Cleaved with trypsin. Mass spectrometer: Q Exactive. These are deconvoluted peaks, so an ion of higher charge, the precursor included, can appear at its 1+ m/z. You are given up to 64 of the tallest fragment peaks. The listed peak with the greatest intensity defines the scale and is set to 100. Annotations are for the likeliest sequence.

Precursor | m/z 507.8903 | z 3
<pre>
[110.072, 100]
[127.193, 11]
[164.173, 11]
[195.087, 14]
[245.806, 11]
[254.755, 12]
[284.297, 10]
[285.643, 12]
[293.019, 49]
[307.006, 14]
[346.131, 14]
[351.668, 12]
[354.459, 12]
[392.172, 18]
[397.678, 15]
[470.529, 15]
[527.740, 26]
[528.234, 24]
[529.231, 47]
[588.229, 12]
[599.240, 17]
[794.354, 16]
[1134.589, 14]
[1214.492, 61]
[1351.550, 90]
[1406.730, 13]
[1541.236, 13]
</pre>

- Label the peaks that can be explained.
  y3: 392.172
y4: 529.231
y6: 794.354
y6^2: 397.678
y8^2: 527.740
y9: 1214.492
y10: 1351.550
y9-NH3^2: 599.240
int. GH: 195.087
imm. H: 110.072

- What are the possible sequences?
  1) LGHC(cam)PYHQHGC(cam)R, 0.99

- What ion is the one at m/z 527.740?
  That peak, m/z 527.740, is y8^2: the last 8 residues (PYHQHGCR), charge 2+.

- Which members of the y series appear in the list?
  y3, y4, y6, y8, y9 and y10.

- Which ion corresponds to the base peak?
  The identity of the m/z 110.072 peak is imm. H: the immonium ion of histidine.

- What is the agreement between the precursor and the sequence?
  Error in ppm: -1.5 (calculated m/z 507.8911).